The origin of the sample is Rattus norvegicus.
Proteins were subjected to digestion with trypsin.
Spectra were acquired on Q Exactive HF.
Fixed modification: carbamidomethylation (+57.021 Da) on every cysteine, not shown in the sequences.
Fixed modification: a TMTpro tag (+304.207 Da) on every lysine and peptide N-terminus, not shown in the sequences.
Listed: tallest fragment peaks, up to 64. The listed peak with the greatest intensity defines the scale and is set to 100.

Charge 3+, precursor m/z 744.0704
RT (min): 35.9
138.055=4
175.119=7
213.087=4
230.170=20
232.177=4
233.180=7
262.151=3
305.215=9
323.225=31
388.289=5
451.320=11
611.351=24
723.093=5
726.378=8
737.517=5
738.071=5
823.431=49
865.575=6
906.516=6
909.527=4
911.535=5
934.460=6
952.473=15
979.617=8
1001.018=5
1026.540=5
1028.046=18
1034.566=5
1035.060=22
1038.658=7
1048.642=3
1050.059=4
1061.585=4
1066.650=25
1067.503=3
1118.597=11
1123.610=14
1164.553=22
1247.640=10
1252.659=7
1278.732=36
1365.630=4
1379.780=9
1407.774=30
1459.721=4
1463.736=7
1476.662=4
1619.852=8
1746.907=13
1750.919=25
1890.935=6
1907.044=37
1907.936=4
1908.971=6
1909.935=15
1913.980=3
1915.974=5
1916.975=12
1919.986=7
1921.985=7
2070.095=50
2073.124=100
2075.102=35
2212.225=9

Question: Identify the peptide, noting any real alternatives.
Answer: KQGGSPDEPDCK
ID confidence: near certain
Close rivals: none

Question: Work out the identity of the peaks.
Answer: 305.215: cleaved tag; 451.320: y1; 611.351: y2; 726.378: y3; 737.517: b1; 738.071: parent-18^3; 823.431: y4; 865.575: b2; 934.460: y5-18; 952.473: y5; 979.617: b4; 1038.658: a5; 1048.642: b5-18; 1066.650: b5; 1067.503: y6; 1164.553: y7; 1278.732: b7; 1365.630: y10; 1379.780: a8; 1407.774: b8; 1476.662: y11-17; 1619.852: b10

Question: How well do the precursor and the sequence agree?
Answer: Expected m/z 744.0700; deviation +0.6 ppm.

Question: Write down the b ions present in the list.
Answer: b1, b2, b4, b5, b7, b8 and b10.

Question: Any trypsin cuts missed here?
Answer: 1 found, after K1.

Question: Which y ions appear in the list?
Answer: y1, y2, y3, y4, y5, y6, y7 and y10.